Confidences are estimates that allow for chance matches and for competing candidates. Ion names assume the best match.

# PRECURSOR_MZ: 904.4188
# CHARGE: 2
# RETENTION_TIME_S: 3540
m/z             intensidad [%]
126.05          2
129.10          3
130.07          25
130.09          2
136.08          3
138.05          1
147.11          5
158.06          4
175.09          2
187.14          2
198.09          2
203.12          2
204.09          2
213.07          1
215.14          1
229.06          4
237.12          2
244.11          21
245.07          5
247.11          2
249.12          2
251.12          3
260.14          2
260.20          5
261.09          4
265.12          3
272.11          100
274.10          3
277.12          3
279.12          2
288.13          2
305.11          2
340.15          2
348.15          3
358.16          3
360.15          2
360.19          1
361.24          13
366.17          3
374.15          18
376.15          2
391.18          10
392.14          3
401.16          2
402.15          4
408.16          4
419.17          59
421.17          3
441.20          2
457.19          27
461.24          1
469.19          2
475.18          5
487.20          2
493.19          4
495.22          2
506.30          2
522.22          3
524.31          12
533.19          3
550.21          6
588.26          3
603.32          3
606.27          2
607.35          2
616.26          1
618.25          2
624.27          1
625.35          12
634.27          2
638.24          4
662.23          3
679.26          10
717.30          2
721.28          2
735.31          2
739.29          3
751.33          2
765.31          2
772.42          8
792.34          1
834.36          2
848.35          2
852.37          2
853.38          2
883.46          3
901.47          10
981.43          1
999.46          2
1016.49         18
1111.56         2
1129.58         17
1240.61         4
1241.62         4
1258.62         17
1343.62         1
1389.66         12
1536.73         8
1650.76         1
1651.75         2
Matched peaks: y(1) +K 147.11, y(2) +L 260.20, y(3) +T 361.24, y(4) +Y 524.31, y(5) +T 625.35, y(6) +F 772.42, y(7) +E 901.47, y(8) +D 1016.49, y(9) +I 1129.58, y(10) +E 1258.62, y(11) +M 1389.66, y(12) +F 1536.73, y(13) +N 1650.76, b(1) +(+26)-M 158.06, b(2) +N 272.11, b(3) +F 419.17, b(4) +M 550.21, b(5) +E 679.26, b(6) +I 792.34, y(1)-H2O 129.10, y(1)-NH3 130.09, y(4)-H2O 506.30, y(5)-H2O 607.35, y(7)-H2O 883.46, y(8)-NH3 999.46, y(9)-H2O 1111.56, y(10)-H2O 1240.61, b(3)-H2O 401.16, b(3)-NH3 402.15, b(4)-NH3 533.19, b(5)-NH3 662.23, a(1) 130.07, a(2) 244.11, a(3) 391.18, a(4) 522.22, internal TL-CO 187.14, internal TL 215.14, internal TY-CO 237.12, internal DE 245.07, internal TY-H2O 247.11, internal FT 249.12, internal FM-CO 251.12, internal ME 261.09, internal TY 265.12, internal EF 277.12, internal FM 279.12, internal EID-H2O 340.15, internal TYT-H2O 348.15, internal EID 358.16, internal TYT 366.17, internal FME 408.16, internal EIDE 487.20, internal DEFT 493.19, Y immonium 136.08, y(10)-H2O M+1 1241.62, y(13) M+1 1651.75
Possible identities: {"(+26)-MNFMEIDEFTYTLK": "medium"}
Precursor neutral mass: 1806.823 Da

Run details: Organism(s): Drosophila melanogaster. Larval hemolymph was collected; biotinylated proteins were captured on NeutrAvidin beads, trypsin-digested and desalted on SDB tips. Peptides ran on EASY-nLC 1200 with a C18 nano column and Q Exactive in data-dependent mode, with label-free quantification. Experimental condition: material: larval hemolymph; genotype: fat body Mgat2-V5-TurboID (Golgi-targeted); treatment: wing disc ablation. The digesting enzyme was trypsin. Setup: Q Exactive, HCD.